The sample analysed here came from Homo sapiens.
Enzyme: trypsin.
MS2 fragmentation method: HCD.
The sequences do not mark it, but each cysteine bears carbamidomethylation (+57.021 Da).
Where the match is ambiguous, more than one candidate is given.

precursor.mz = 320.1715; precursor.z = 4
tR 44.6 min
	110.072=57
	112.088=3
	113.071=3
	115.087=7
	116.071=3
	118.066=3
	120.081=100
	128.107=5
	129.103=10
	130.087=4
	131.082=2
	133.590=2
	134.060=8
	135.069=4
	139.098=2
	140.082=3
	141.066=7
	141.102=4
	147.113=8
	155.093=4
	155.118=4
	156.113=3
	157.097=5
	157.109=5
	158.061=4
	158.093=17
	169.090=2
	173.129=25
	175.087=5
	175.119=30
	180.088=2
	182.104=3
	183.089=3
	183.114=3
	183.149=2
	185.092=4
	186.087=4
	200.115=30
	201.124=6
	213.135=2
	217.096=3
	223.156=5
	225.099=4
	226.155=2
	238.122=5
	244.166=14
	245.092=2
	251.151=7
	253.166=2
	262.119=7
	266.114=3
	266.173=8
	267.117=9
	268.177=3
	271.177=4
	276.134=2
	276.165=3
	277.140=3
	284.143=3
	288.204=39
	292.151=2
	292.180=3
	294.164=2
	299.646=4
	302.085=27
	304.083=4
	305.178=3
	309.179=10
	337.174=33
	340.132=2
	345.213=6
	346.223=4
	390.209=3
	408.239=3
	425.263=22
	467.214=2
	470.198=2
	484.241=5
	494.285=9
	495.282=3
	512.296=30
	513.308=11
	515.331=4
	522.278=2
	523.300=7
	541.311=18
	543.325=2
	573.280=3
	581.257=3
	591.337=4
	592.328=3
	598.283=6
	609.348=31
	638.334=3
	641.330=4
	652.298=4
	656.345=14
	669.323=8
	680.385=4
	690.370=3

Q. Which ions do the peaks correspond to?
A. y1 +R 175.119, y2 +I 288.204, y3 +H 425.263, y3^2 213.135, y4 +S 512.296, y5 +P 609.348, y5^2 305.178, y6 +A 680.385, b1 +(+43.01)-R 200.115, b2 +H 337.174, b2^2 169.090, b3 +F 484.241, b4 +N 598.283, b4^2 299.646, b5 +A 669.323, y1-H2O 157.109, y1-NH3 158.093, y2-NH3 271.177, y3-NH3 408.239, y4-H2O 494.285, y5-H2O 591.337, y5-NH3 592.328, b3-NH3 467.214, b4-NH3 581.257, b5-NH3 652.298, a2 309.179, a5 641.330, internal PS-CO 157.097, internal PS 185.092, internal NA 186.087, internal HI-CO 223.156, internal SH 225.099, internal HI 251.151, internal FN 262.119, H immonium 110.072, R-NH3 immonium 112.088, F immonium 120.081

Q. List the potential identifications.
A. (+43.01)-RHFNAPSHIR
Reliability: 99%

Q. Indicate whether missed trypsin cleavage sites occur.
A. Cleavage was missed after R1, for a total of 1.

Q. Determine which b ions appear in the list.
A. b1, b2, b3, b4 and b5.